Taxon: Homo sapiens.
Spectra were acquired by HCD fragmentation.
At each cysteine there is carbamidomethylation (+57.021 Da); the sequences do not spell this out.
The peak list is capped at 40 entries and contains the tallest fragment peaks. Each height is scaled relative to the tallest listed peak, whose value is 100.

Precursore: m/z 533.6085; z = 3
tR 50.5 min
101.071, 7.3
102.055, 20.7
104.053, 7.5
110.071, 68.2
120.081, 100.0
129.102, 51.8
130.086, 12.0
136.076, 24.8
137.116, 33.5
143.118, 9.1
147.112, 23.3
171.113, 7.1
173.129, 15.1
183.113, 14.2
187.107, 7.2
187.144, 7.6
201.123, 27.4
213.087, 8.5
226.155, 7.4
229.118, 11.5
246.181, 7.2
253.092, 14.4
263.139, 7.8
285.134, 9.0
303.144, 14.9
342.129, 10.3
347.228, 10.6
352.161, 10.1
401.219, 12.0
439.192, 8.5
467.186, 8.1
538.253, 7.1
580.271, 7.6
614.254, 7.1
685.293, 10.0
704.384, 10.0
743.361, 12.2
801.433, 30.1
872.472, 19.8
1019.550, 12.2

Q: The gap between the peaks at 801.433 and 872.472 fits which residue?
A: The difference is 71.039, which corresponds to alanine (A), residue mass 71.037.

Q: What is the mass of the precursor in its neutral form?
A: The neutral mass is 1597.804 Da, from (m/z − 1.00728) × 3.

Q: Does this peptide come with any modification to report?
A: Yes. What should be reported: deamidation on N4.

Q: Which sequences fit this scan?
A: LDVN[Deamidated]HFAPDELTVK
Match confidence: high, 99%

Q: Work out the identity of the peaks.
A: 102.06 E immonium, 110.07 H immonium, 120.08 F immonium, 129.10 y1-H2O, 130.09 y1-NH3, 147.11 y1, 201.12 a2, 213.09 PD internal, 229.12 b2, 246.18 y2, 253.09 N[Deamidated]H internal, 285.13 HF internal, 342.13 PDE internal, 347.23 y3, 352.16 VN[Deamidated]H internal, 401.22 y7^2, 467.19 DVN[Deamidated]H internal, 580.27 b5, 704.38 y6, 743.36 y13^2, 801.43 y7, 872.47 y8

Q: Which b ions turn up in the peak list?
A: b2 and b5.